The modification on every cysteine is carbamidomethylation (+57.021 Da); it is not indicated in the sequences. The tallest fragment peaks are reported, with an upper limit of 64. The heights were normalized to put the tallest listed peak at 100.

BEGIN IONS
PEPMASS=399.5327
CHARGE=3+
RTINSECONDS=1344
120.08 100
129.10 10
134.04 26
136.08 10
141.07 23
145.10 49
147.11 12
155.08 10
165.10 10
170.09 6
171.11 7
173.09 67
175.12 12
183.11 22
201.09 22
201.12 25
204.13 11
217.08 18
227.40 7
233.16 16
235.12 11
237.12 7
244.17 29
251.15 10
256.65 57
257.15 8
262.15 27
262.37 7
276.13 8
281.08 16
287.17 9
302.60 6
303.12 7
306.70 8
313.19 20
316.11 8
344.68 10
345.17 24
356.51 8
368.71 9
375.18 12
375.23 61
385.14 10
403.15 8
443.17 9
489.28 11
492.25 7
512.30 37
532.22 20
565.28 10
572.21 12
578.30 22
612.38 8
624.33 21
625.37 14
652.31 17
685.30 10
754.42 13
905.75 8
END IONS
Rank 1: GT[Dehydrated]GNMELHLSR
Conf.: 80%
Fragment ions: 175.12 [y1]; 262.15 [y2]; 375.23 [y3]; 512.30 [y4]; 256.65 [y4(2+)]; 625.37 [y5]; 313.19 [y5(2+)]; 754.42 [y6]; 141.07 [b2]; 443.17 [b5]; 572.21 [b6]; 685.30 [b7]; 368.71 [y6-H2O(2+)]; 170.09 [a3]

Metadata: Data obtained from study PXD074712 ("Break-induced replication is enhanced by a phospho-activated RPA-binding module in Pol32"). The study covers Escherichia coli and Saccharomyces cerevisiae. The sample: material: recombinant Trx-Pol32 RBM (aa 248-264) fusion protein expressed in E. coli; treatment: in vitro kinase reaction with TAP-tagged Cdc5. enzyme=trypsin. Run on Orbitrap Exploris 480, fragmented with HCD.